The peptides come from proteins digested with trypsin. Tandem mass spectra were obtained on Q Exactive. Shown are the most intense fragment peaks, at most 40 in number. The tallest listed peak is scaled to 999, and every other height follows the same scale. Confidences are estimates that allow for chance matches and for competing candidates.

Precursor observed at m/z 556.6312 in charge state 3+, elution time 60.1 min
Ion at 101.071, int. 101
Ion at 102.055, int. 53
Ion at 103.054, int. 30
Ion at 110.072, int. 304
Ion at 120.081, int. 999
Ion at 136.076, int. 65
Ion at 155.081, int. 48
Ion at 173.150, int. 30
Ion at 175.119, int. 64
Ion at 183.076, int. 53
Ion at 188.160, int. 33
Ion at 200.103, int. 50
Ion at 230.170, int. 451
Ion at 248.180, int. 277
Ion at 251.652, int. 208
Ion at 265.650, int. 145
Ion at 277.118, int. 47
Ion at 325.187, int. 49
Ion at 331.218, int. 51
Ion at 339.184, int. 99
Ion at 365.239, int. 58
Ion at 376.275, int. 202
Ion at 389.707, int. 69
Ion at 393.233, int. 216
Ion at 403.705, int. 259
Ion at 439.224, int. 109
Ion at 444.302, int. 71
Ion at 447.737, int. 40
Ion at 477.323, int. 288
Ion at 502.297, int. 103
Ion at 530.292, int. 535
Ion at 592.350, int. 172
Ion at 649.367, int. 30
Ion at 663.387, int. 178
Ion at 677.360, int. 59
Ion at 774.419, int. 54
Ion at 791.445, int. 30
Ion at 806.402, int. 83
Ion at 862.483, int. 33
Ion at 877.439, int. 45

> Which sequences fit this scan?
{"(tmt)-YHFEAQADTK(tmt)": "confident"}

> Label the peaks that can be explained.
120.081 [immonium F] | 530.292 [b2] | 230.170 [whole tag] | 110.072 [immonium H] | 477.323 [y2] | 403.705 [b4++] | 393.233 [b1] | 376.275 [y1] | 663.387 [y4] | 592.350 [y3] | 265.650 [b2++] | 439.224 [b5++] | 502.297 [a2] | 101.071 [immonium Q] | 339.184 [b3++] | 806.402 [b4] | 136.076 [immonium Y] | 677.360 [b3] | 365.239 [a1] | 774.419 [y5-NH3] | 102.055 [immonium E] | 200.103 [internal AQ] | 277.118 [internal FE] | 877.439 [b5] | 862.483 [y6] | 649.367 [a3] | 791.445 [y5]

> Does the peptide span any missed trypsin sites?
Count: 0.

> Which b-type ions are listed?
b1, b2, b3, b4 and b5.

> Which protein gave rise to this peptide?
Complement component 8, alpha polypeptide (C8A, Q2KIH5), residues 218 to 227.